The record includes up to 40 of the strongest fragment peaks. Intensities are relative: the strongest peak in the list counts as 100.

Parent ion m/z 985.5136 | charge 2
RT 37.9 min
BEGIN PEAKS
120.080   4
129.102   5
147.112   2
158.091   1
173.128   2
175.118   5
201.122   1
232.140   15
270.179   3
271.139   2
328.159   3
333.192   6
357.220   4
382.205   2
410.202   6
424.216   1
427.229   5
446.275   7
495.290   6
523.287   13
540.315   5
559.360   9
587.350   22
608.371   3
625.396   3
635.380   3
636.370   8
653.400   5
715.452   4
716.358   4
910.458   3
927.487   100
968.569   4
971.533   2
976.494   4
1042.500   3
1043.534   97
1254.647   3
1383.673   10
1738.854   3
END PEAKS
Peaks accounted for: 175.118 [y1 +R], 232.140 [y2 +G], 587.350 [y5 +LLE], 927.487 [y8 +PQD], 1042.500 [y9 +D], 201.122 [b2 +SI], 357.220 [b3 +R], 716.358 [b6 +ETE], 1043.534 [b9 +VID], 1383.673 [b12 +PQD], 158.091 [y1-NH3], 910.458 [y8-NH3], 173.128 [a2], 976.494 [parent-H2O^2+]
Top candidate: SIRETEVIDPQDLLEGR (confident)
Modifications: none
Monoisotopic mass: 1969.0116 Da
Matched intensity: 70%
Protein match: Syndecan-4 (SDC4, P31431)
Position in protein: 20-36
Protein's organism: Homo sapiens

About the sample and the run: The sample was taken from Homo sapiens. The study characterises the normal human urinary proteome and endogenous peptidome as a reference for biomarker discovery. Urine from six healthy individuals was separated by ultrafiltration into a protein fraction and an endogenous peptide fraction, which were each fractionated and analysed by LC-MS/MS in duplicate injections. The sample: material: urine; clinical group: healthy; extract: protein fraction (ultrafiltration retentate, digested); fraction: fraction 6; method: LC-MS/MS, Q Exactive. Fragment ions were generated by HCD.